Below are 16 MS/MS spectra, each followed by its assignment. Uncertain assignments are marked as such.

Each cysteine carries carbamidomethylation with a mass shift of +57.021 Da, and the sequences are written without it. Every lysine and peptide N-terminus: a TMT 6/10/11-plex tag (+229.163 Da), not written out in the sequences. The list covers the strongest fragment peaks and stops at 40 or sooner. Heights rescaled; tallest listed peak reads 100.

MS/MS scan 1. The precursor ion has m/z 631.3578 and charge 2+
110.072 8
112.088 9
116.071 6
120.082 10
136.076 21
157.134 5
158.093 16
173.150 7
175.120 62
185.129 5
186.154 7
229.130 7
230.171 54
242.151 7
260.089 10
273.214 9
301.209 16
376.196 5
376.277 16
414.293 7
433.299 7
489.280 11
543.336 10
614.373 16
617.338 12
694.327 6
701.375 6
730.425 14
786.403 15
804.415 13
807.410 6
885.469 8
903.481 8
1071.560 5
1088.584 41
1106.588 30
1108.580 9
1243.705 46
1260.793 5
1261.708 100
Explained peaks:
y1 +R: 175.120
y1-NH3: 158.093
y7-NH3: 786.403
Imm-R-NH3: 112.088
whole tag: 230.171
Sequence: VEELESAVR via the M+1 peak
Confidence: less likely
Could also be: AEQVM(+15.99)VLAR (less likely)
More than one peptide fits the precursor and some of the fragments.
Observed mass: 1260.701 Da (M+1 peak)

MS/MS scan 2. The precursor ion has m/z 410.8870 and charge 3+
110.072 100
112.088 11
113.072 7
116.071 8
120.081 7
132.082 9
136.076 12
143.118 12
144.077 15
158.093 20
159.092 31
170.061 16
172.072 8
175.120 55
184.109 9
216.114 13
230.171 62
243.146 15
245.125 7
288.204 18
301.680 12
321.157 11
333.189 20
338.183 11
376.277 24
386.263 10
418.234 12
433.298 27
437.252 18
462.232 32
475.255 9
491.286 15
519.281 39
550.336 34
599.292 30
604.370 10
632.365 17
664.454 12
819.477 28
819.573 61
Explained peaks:
y1 +R: 175.120
y3 +AS: 333.189
y4 +E: 462.232
y5 +H: 599.292
b2 +MG: 418.234
b3 +T: 519.281
b4 +L: 632.365
y1-NH3: 158.093
y2-NH3: 245.125
a3: 491.286
a4: 604.370
Imm-H: 110.072
Imm-R-NH3: 112.088
whole tag: 230.171
Sequence: MGTLHEASR
Confidence: almost certain
Could also be: none
Modifications: only the fixed ones; Species: Cupriavidus necator; Observed mass: 1229.639 Da

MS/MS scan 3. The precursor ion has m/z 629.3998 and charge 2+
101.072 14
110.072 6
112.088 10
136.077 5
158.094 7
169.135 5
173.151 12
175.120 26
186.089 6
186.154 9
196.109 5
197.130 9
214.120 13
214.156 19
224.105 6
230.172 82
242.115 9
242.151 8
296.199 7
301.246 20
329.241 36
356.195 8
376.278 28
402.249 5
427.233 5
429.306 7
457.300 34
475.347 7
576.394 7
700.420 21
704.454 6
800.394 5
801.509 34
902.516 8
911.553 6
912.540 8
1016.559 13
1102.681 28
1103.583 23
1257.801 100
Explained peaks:
y1 +K: 376.278
y2 +V: 475.347
y3 +T: 576.394
y5 +GA: 704.454
y6 +P: 801.509
b1 +V: 329.241
b2 +Q: 457.300
y7-H2O: 911.553
y7-NH3: 912.540
a1: 301.246
a2: 429.306
precursor: 1257.801
Imm-Q: 101.072
whole tag: 230.172
Sequence: VQPGATVK
Confidence: almost certain
Could also be: none
Modifications: only the fixed ones; Species: Cupriavidus necator; Observed mass: 1256.785 Da

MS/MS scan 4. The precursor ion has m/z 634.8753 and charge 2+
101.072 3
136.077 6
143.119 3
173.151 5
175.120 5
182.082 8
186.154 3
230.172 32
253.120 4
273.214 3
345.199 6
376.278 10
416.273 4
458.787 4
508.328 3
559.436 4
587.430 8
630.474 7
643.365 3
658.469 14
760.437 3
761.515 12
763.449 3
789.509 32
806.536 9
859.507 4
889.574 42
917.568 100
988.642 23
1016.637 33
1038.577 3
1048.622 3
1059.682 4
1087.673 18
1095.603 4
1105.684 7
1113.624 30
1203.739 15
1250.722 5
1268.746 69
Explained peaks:
y1 +Y: 182.082
y2 +A: 253.120
b1 +K: 587.430
b2 +A: 658.469
b3 +M: 789.509
b4 +Q: 917.568
b5 +V: 1016.637
b6 +A: 1087.673
a1: 559.436
a2: 630.474
a3: 761.515
a4: 889.574
a5: 988.642
a6: 1059.682
precursor: 1268.746
Imm-Q: 101.072
Imm-Y: 136.077
whole tag: 230.172
Sequence: KAMQVAY
Confidence: almost certain
Could also be: none
Modifications: only the fixed ones; Observed mass: 1267.736 Da

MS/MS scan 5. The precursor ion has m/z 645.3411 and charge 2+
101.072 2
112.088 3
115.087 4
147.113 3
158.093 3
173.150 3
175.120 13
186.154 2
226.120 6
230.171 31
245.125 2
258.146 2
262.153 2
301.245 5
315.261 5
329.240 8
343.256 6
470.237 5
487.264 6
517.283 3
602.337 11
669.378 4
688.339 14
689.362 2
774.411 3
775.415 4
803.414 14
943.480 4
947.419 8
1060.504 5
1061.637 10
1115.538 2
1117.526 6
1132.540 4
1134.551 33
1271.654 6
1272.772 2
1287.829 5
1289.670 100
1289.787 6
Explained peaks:
y1 +R: 175.120
y2 +S: 262.153
y4 +PQ: 487.264
y6 +SN: 688.339
y9 +GSD: 947.419
b1 +L: 343.256
b4 +GSD: 602.337
b5 +S: 689.362
b6 +N: 803.414
y1-NH3: 158.093
y2-NH3: 245.125
y4-NH3: 470.237
a1: 315.261
a6: 775.415
precursor: 1289.670
Imm-Q: 101.072
Imm-R-NH3: 112.088
whole tag: 230.171
Sequence: LGSDSNPQSR
Confidence: highly likely
Could also be: none
Modifications: only the fixed ones; Species: Cupriavidus necator; Observed mass: 1288.668 Da

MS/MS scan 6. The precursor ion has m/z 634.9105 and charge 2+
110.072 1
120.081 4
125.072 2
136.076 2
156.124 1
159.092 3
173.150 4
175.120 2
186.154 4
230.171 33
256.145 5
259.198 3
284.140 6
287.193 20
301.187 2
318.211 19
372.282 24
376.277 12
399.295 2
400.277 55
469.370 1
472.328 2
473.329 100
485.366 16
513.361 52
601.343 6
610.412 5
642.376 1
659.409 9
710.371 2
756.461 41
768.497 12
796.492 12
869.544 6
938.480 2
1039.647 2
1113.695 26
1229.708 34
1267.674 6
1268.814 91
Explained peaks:
y1 +K: 376.277
y2 +P: 473.329
y3 +W: 659.409
y4 +P: 756.461
y5 +L: 869.544
b1 +G: 287.193
b2 +L: 400.277
b3 +L: 513.361
b4 +P: 610.412
b5 +W: 796.492
a1: 259.198
a2: 372.282
a3: 485.366
a5: 768.497
precursor: 1268.814
int PW-CO: 256.145
int PW: 284.140
Imm-W: 159.092
whole tag: 230.171
Sequence: GLLPWPK
Confidence: almost certain
Could also be: none
Modifications: only the fixed ones; Observed mass: 1267.806 Da

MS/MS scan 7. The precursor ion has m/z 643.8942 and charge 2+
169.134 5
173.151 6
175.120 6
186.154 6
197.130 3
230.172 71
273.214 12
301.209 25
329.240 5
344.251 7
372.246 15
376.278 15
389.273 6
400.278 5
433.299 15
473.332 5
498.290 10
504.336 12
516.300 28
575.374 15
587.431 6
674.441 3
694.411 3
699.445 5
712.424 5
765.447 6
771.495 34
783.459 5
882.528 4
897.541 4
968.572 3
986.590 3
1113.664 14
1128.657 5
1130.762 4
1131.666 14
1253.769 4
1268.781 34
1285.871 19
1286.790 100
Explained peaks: none made
Sequence: unknown
Observed mass: 1285.774 Da

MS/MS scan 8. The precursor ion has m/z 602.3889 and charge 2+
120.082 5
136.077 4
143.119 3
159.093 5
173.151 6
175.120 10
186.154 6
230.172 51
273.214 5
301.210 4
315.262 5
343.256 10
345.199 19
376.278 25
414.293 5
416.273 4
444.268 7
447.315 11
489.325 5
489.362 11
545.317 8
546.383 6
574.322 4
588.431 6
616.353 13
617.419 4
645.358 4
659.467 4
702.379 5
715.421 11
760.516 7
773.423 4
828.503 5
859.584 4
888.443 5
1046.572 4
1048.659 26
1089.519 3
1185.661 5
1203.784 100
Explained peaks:
y1 +K: 376.278
y2 +L: 489.362
y3 +V: 588.431
y4 +A: 659.467
y5 +T: 760.516
y6 +V: 859.584
b1 +D: 345.199
b2 +V: 444.268
b3 +T: 545.317
b4 +A: 616.353
b5 +V: 715.421
b6 +L: 828.503
a2: 416.273
precursor: 1203.784
whole tag: 230.172
Sequence: DVTAVLK
Confidence: almost certain
Could also be: none
Modifications: only the fixed ones; Species: Cupriavidus necator; Observed mass: 1202.763 Da

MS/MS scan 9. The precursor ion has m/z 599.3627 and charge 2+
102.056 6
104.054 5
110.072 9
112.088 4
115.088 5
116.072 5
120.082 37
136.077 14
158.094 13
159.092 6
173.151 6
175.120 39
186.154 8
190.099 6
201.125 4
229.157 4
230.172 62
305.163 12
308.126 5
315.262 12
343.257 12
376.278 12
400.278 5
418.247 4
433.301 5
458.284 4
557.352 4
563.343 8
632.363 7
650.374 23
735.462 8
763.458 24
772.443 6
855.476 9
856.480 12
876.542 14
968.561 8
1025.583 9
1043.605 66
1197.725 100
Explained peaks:
y1 +R: 175.120
y7: 855.476
b1 +I: 343.257
b2 +G: 400.278
b3 +Y: 563.343
b4 +S: 650.374
b5 +L: 763.458
b6 +L: 876.542
y1-NH3: 158.094
y2-NH3: 305.163
y3-NH3: 418.247
b4-H2O: 632.363
a1: 315.262
a5: 735.462
precursor: 1197.725
int GYS: 308.126
Imm-R-NH3: 112.088
Imm-F: 120.082
Imm-Y: 136.077
whole tag: 230.172
Sequence: IGYSLLFR
Confidence: almost certain
Could also be: none
Modifications: only the fixed ones; Species: Cupriavidus necator; Observed mass: 1196.711 Da

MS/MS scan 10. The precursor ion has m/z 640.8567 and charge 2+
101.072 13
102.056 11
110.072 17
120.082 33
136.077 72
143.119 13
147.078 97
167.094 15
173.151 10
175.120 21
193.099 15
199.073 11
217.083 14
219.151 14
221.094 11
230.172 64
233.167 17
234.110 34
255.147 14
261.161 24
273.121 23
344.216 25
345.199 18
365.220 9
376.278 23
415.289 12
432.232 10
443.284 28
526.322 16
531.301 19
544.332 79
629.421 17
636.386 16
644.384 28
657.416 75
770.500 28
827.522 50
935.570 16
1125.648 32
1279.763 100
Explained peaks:
y1 +Q: 147.078
y2 +S: 234.110
b1 +N: 344.216
b2 +V: 443.284
b3 +T: 544.332
b4 +I: 657.416
b5 +I: 770.500
b6 +G: 827.522
y2-NH3: 217.083
y3-H2O: 273.121
b3-H2O: 526.322
a2: 415.289
a4: 629.421
int GY-CO: 193.099
int GY: 221.094
Imm-Q: 101.072
Imm-Y: 136.077
whole tag: 230.172
Sequence: NVTIIGYGSQ
Confidence: almost certain
Could also be: none
Modifications: only the fixed ones; Species: Cupriavidus necator; Observed mass: 1279.699 Da

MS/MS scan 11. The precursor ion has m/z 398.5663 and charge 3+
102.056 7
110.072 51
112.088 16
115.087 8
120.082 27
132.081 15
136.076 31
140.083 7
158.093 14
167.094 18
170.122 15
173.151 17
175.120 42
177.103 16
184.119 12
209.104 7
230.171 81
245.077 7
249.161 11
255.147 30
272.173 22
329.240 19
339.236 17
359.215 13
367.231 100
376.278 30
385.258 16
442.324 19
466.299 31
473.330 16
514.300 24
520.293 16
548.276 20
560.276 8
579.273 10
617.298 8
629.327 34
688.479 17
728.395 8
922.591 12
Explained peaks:
y1 +R: 175.120
y2 +P: 272.173
y3 +L: 385.258
y4 +E: 514.300
y5 +D: 629.327
y6 +V: 728.395
b1 +H: 367.231
b1^2+: 184.119
b2 +V: 466.299
y1-NH3: 158.093
y2-NH3: 255.147
a1: 339.236
int DE: 245.077
Imm-E: 102.056
Imm-H: 110.072
Imm-R-NH3: 112.088
whole tag: 230.171
Sequence: HVVDELPR
Confidence: almost certain
Could also be: none
Modifications: only the fixed ones; Observed mass: 1192.677 Da

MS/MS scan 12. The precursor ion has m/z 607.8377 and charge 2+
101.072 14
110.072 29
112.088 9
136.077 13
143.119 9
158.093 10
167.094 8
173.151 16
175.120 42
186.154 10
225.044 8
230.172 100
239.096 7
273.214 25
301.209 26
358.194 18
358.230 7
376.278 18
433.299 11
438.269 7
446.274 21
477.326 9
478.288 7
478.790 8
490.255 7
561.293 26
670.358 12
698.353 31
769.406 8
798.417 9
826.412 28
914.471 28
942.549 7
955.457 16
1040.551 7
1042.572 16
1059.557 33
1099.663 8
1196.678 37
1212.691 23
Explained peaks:
y1 +R: 175.120
y4 +SLA: 446.274
y5 +D: 561.293
y10: 914.471
b1 +A: 301.209
b7: 769.406
b10 +SLA: 1040.551
y1-NH3: 158.093
a1: 273.214
Imm-R-NH3: 112.088
whole tag: 230.172
Sequence: APGGAADSLAR
Confidence: more likely than not
Could also be: none
Observed mass: 1213.661 Da

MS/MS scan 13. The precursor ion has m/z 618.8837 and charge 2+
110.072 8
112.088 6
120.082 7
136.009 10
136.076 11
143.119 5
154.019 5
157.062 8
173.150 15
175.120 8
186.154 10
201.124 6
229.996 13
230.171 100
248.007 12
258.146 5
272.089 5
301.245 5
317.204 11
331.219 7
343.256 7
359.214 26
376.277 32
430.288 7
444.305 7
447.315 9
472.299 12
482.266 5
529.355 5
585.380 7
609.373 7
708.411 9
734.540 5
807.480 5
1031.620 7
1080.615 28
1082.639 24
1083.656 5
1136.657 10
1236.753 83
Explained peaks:
y1 +K: 376.277
y5: 708.411
y6 +V: 807.480
b1 +S: 317.204
b2 +I: 430.288
b3 +V: 529.355
precursor: 1236.753
whole tag: 230.171
Sequence: SIVSSTGK
Confidence: more likely than not
Could also be: none
Observed mass: 1235.753 Da

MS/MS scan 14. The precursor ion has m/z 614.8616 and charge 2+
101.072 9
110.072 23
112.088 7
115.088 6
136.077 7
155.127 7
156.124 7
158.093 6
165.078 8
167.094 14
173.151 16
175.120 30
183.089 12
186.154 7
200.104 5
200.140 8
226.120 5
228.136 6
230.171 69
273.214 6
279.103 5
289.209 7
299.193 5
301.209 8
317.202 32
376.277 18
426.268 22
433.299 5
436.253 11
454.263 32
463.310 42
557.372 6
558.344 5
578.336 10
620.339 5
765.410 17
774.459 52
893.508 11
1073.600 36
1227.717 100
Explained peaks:
y1 +K: 376.277
y2 +S: 463.310
y3 +D: 578.336
y5 +PV: 774.459
b1 +S: 317.202
b2 +H: 454.263
b5 +PVD: 765.410
y6-H2O: 893.508
b2-H2O: 436.253
a1: 289.209
a2: 426.268
precursor: 1227.717
Imm-H: 110.072
whole tag: 230.171
Sequence: SHPVDSK via the M+1 peak
Confidence: almost certain
Could also be: none
Modifications: only the fixed ones; Species: Cupriavidus necator; Observed mass: 1227.709 Da (M+1 peak)

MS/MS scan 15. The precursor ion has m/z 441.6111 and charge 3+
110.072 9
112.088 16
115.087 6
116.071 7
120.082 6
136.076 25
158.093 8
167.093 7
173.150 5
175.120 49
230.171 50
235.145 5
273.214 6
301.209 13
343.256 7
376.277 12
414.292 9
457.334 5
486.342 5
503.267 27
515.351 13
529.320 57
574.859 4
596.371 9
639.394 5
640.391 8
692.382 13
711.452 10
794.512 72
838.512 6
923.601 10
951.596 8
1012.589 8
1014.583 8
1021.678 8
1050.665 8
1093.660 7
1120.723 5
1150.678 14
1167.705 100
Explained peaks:
y1 +R: 175.120
y4 +YVK: 794.512
b1 +A: 301.209
b2 +L: 414.292
b3 +D: 529.320
b4 +Y: 692.382
b6^2+ +VK: 574.859
y1-NH3: 158.093
y2-NH3: 515.351
a1: 273.214
int VK: 457.334
Imm-R-NH3: 112.088
Imm-Y: 136.076
whole tag: 230.171
Sequence: ALDYVKR
Confidence: almost certain
Could also be: none
Modifications: only the fixed ones; Species: Cupriavidus necator; Observed mass: 1321.811 Da

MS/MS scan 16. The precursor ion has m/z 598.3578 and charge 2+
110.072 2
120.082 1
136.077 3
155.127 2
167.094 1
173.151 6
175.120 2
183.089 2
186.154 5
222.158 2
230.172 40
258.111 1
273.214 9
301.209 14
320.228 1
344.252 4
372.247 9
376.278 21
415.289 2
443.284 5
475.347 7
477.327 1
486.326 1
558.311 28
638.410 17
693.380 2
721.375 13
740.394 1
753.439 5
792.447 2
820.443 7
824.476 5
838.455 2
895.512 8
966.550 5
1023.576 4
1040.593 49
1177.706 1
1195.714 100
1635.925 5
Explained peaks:
y1 +K: 376.278
y2 +V: 475.347
y3 +Y: 638.410
y4 +D: 753.439
y5 +A: 824.476
y6 +A: 895.512
b1 +A: 301.209
b2 +A: 372.247
b3 +A: 443.284
b4 +D: 558.311
b5 +Y: 721.375
b6 +V: 820.443
a1: 273.214
a2: 344.252
a3: 415.289
a5: 693.380
a6: 792.447
precursor: 1195.714
int AAD: 258.111
Imm-Y: 136.077
whole tag: 230.172
Sequence: AAADYVK
Confidence: almost certain
Could also be: none
Modifications: only the fixed ones; Species: Cupriavidus necator; Observed mass: 1194.701 Da

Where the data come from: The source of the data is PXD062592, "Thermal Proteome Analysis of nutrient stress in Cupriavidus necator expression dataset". organism=Cupriavidus necator H16. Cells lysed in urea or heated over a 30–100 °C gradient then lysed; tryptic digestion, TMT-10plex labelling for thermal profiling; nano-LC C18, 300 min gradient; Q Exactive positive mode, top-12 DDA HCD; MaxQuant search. Proteins were digested with trypsin. The instrument in this experiment was Q Exactive. Processing: isotope clusters collapsed and converted to charge 1; other peaks left as measured.